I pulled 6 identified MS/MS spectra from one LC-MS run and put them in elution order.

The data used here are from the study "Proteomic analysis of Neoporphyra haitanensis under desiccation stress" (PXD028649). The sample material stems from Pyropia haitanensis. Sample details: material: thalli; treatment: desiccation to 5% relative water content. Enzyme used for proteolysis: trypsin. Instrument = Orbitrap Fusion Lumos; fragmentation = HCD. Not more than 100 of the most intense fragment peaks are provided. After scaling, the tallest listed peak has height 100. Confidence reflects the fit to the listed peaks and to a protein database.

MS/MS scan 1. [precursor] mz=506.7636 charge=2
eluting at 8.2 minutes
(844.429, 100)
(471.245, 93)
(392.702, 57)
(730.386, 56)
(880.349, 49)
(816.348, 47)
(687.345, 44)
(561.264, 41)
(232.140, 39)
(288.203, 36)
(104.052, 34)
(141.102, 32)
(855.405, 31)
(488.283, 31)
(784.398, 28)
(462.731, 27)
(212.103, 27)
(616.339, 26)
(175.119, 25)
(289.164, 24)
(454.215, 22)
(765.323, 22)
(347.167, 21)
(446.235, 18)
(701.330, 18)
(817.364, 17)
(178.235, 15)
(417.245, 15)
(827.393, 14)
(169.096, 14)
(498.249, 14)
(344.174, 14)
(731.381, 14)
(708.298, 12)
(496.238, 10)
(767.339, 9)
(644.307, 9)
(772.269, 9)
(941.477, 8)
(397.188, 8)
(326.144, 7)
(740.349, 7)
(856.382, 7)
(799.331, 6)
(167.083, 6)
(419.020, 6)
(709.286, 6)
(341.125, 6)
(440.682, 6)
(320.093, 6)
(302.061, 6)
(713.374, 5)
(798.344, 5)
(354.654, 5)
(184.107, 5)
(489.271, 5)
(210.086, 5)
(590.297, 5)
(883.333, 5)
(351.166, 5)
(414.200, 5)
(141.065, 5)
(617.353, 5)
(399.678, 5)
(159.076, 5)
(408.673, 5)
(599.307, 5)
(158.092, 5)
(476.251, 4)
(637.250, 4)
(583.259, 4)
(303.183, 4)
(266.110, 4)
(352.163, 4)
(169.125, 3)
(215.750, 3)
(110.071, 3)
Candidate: APNNQAEIR
Certainty: almost certain
Interpreted peaks: 141.102 [a2] | 158.092 [y1-NH3] | 169.096 [b2] | 175.119 [y1] | 184.107 [internal PN-CO] | 212.103 [internal PN] | 266.110 [b3-NH3] | 288.203 [y2] | 326.144 [internal PNN] | 397.188 [b4] | 414.200 [y7-NH3++] | 417.245 [y3] | 462.731 [y8-NH3++] | 471.245 [y8++] | 488.283 [y4] | 498.249 [parent-NH3++] | 599.307 [y5-NH3] | 616.339 [y5] | 708.298 [b7-NH3] | 730.386 [y6] | 827.393 [y7-NH3] | 844.429 [y7] | 941.477 [y8]

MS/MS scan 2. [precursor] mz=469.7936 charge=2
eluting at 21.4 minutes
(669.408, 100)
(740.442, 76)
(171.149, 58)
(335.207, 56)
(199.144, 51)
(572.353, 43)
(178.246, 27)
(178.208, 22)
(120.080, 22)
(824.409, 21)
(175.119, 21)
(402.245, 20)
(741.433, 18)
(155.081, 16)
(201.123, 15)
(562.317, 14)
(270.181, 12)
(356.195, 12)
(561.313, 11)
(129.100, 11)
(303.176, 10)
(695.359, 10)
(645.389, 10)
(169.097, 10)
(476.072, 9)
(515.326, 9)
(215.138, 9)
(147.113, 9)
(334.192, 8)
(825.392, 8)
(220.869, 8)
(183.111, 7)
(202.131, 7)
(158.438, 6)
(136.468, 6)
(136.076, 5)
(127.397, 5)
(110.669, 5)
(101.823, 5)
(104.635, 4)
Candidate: VVAPGIVGAR
Certainty: almost certain
Interpreted peaks: 155.081 [internal PG] | 169.097 [internal AP] | 171.149 [a2] | 175.119 [y1] | 199.144 [b2] | 270.181 [b3] | 303.176 [y3] | 335.207 [y7++] | 402.245 [y4] | 515.326 [y5] | 572.353 [y6] | 669.408 [y7] | 740.442 [y8]

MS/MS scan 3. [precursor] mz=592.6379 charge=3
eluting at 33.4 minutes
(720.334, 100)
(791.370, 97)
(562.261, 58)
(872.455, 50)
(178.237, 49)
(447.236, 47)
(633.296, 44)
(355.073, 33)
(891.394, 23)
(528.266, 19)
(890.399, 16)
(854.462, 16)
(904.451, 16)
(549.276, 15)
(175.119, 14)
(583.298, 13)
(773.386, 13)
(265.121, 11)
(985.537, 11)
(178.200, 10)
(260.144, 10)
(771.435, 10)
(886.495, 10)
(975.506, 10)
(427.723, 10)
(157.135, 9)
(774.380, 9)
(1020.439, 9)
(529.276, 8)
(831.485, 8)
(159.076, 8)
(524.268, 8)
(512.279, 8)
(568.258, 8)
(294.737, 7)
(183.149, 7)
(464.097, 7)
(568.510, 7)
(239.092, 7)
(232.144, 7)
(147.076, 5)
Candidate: MKTPITEAIASADSQGR
Certainty: almost certain
Interpreted peaks: 159.076 [internal AS] | 175.119 [y1] | 232.144 [y2] | 260.144 [b2] | 427.723 [b8-H2O++] | 447.236 [y4] | 562.261 [y5] | 633.296 [y6] | 720.334 [y7] | 791.370 [y8] | 854.462 [b8-H2O] | 872.455 [b8] | 904.451 [y9] | 975.506 [y10] | 985.537 [b9]

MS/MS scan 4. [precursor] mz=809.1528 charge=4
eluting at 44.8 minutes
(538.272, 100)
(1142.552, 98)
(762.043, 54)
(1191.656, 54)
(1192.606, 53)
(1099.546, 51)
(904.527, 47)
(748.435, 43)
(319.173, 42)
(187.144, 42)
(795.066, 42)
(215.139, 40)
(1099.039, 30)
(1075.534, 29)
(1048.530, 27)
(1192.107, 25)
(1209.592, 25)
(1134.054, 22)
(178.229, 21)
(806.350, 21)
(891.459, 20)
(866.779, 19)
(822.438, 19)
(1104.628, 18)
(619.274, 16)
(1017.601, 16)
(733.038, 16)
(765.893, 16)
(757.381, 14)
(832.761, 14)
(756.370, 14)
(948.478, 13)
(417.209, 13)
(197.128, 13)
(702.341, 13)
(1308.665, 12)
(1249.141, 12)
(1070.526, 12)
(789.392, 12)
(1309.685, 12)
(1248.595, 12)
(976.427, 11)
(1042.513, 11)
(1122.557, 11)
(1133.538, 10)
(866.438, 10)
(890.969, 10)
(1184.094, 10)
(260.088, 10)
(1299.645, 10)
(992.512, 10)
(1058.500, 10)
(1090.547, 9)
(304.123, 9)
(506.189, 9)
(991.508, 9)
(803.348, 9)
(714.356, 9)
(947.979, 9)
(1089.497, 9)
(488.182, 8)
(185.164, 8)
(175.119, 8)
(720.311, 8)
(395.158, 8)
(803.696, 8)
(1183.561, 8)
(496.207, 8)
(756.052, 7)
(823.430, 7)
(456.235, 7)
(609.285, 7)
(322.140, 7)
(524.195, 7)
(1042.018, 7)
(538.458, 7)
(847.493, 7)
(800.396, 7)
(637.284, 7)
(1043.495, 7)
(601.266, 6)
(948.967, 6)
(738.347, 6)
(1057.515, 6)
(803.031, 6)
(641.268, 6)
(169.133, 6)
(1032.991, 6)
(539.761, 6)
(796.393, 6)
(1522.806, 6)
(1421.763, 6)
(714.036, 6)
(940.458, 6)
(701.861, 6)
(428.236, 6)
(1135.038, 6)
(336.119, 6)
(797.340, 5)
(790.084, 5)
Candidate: LTSDGYTLVSGGTSNHLQLVDLRPSGMDGSR
Certainty: almost certain
Interpreted peaks: 175.119 [y1] | 187.144 [a2] | 197.128 [b2-H2O] | 215.139 [b2] | 260.088 [internal SDG] | 319.173 [y3] | 322.140 [internal GYT] | 336.119 [internal DGY] | 395.158 [y8-NH3++] | 488.182 [internal PSGMD] | 538.272 [y10++] | 609.285 [a6] | 619.274 [b6-H2O] | 637.284 [b6] | 701.861 [y13++] | 714.036 [y20+++] | 720.311 [b7-H2O] | 733.038 [y21+++] | 757.381 [y14-NH3++] | 762.043 [y22+++] | 765.893 [y14++] | 795.066 [y23+++] | 806.350 [y8] | 822.438 [y15++] | 832.761 [y24+++] | 866.438 [y25+++] | 866.779 [y25+++ 13C] | 890.969 [y16++] | 947.979 [y17++] | 948.478 [y17++ 13C] | 991.508 [y18++] | 1042.018 [y19++] | 1042.513 [y19++ 13C] | 1057.515 [y10-H2O] | 1058.500 [y10-NH3] | 1070.526 [y20++] | 1075.534 [y10] | 1090.547 [y21-NH3++] | 1099.039 [y21++] | 1099.546 [y21++ 13C] | 1133.538 [b12-H2O] | 1134.054 [y22-NH3++] | 1142.552 [y22++] | 1183.561 [y23-NH3++] | 1192.107 [y23++] | 1192.606 [y23++ 13C]

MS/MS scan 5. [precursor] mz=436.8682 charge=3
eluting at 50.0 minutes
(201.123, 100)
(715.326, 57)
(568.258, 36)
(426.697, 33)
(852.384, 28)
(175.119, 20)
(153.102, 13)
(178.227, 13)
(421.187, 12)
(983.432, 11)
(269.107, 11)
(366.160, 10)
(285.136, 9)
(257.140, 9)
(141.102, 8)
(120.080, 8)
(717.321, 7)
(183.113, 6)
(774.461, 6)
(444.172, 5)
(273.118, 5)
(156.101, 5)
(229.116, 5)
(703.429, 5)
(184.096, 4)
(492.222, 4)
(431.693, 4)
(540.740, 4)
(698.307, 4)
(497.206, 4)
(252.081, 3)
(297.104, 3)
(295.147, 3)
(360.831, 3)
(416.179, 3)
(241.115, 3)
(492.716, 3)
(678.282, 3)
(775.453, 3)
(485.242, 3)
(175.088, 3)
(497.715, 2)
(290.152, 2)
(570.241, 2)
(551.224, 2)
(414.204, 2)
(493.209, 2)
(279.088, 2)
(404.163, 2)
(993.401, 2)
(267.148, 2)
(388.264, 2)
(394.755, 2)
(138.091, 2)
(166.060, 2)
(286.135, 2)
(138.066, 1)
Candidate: DLPMHFFMDR
Certainty: almost certain
Interpreted peaks: 120.080 [immonium F] | 175.119 [y1] | 201.123 [a2] | 229.116 [b2] | 257.140 [internal HF-CO] | 267.148 [internal FF-CO] | 269.107 [internal MH] | 273.118 [y2-NH3] | 285.136 [internal HF] | 295.147 [internal FF] | 360.831 [y8+++] | 366.160 [internal PMH] | 404.163 [y3-NH3] | 416.179 [internal MHF] | 421.187 [y3] | 426.697 [y6++] | 492.222 [y7++] | 540.740 [y8++] | 551.224 [y4-NH3] | 568.258 [y4] | 698.307 [y5-NH3] | 715.326 [y5] | 852.384 [y6] | 983.432 [y7]

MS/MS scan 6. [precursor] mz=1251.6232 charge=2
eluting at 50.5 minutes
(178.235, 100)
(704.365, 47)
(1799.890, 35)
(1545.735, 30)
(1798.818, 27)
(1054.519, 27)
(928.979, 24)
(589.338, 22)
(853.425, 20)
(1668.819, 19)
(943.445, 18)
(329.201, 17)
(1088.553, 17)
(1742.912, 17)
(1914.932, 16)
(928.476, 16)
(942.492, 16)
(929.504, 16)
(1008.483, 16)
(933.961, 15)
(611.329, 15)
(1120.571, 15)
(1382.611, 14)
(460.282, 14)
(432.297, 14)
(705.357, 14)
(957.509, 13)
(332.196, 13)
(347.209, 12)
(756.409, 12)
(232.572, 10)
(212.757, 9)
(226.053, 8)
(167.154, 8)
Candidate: KAFLEDGPVYTNISGGPHMIENL
Certainty: highly likely
Interpreted peaks: 329.201 [b3-H2O] | 332.196 [internal AFL] | 347.209 [b3] | 589.338 [b5] | 704.365 [b6] | 853.425 [y7] | 933.961 [b18-NH3++] | 957.509 [b9] | 1120.571 [b10] | 1545.735 [y14]